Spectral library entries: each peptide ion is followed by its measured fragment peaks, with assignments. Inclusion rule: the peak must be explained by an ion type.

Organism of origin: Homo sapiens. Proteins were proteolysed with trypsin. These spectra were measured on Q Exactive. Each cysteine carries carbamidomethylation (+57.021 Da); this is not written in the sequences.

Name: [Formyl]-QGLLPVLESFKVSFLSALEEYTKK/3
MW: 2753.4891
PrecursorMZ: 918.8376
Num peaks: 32
120.081 34 imm F
129.102 110 y1-18
147.113 29 y1
157.062 60 b1
169.134 90 internal PV-28
197.128 96 internal PV
214.082 479 b2
230.150 29 internal TK
275.207 22 y2
299.171 551 a3
309.155 64 b3-18
310.213 64 internal LPV
327.166 999 b3
376.255 34 y3
439.252 58 internal PVLE
440.250 157 b4
526.290 34 internal PVLES
668.360 62 y5
797.404 31 y6
910.482 30 y7
981.514 31 y8
1003.527 56 y17^2
1060.057 64 y18^2
1068.562 116 y9
1094.572 20 b10-18
1149.122 52 y20-18^2
1158.140 495 y20^2
1181.642 29 y10
1214.660 65 y21^2
1415.723 68 y12
1514.787 32 y13
1515.784 32 y13 isotope
ID confidence: 90%